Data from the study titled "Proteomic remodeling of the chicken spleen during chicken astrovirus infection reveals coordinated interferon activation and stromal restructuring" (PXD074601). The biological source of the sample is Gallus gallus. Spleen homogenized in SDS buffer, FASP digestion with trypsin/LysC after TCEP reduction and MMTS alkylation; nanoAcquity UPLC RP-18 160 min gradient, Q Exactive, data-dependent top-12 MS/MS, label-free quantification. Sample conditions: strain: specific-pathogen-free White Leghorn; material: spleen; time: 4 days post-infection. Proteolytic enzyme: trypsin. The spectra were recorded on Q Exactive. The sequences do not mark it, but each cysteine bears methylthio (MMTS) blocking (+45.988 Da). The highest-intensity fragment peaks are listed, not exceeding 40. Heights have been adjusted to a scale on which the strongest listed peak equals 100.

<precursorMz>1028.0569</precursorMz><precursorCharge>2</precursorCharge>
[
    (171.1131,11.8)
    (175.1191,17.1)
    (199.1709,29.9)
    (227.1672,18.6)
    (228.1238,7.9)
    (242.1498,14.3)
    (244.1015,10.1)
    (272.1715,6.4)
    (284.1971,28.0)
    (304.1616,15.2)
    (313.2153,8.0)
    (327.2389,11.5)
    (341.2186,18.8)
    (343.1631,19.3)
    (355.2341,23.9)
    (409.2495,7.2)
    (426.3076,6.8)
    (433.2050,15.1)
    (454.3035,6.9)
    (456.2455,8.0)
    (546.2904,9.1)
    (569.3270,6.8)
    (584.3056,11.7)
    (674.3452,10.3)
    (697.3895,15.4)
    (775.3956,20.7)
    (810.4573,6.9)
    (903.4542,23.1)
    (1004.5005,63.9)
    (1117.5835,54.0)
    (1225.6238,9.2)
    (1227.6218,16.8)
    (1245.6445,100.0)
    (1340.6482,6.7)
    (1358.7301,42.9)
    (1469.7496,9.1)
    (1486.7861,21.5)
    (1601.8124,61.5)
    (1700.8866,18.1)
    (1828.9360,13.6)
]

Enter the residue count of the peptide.
Length: 18 residues.

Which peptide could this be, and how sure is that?
IIGAVDQIQLTQTQLEER
Confidence in the match: 99%

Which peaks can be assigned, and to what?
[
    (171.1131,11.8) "IG internal"
    (175.1191,17.1) "y1"
    (199.1709,29.9) "unknown"
    (227.1672,18.6) "unknown"
    (228.1238,7.9) "unknown"
    (242.1498,14.3) "QI internal"
    (244.1015,10.1) "unknown"
    (272.1715,6.4) "unknown"
    (284.1971,28.0) "b3"
    (304.1616,15.2) "y2"
    (313.2153,8.0) "unknown"
    (327.2389,11.5) "a4"
    (341.2186,18.8) "IGAV internal"
    (343.1631,19.3) "VDQ internal"
    (355.2341,23.9) "b4"
    (409.2495,7.2) "unknown"
    (426.3076,6.8) "a5"
    (433.2050,15.1) "y3"
    (454.3035,6.9) "b5"
    (456.2455,8.0) "VDQI internal"
    (546.2904,9.1) "y4"
    (569.3270,6.8) "b6"
    (584.3056,11.7) "unknown"
    (674.3452,10.3) "y5"
    (697.3895,15.4) "b7"
    (775.3956,20.7) "y6"
    (810.4573,6.9) "unknown"
    (903.4542,23.1) "y7"
    (1004.5005,63.9) "y8"
    (1117.5835,54.0) "y9"
    (1225.6238,9.2) "unknown"
    (1227.6218,16.8) "unknown"
    (1245.6445,100.0) "y10"
    (1340.6482,6.7) "unknown"
    (1358.7301,42.9) "y11"
    (1469.7496,9.1) "y12-17"
    (1486.7861,21.5) "y12"
    (1601.8124,61.5) "y13"
    (1700.8866,18.1) "y14"
    (1828.9360,13.6) "y16"
]

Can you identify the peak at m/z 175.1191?
m/z 175.1191 is assigned as y1, that is, the last residue (R), charge 1+.

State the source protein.
Polymerase I and transcript release factor (PTRF, A0A8V0ZPB6), residues 86 to 103; the same sequence is also encoded elsewhere (other genes: 2).

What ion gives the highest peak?
That peak, m/z 1245.6445, is y10: the last 10 residues (QLTQTQLEER), charge 1+.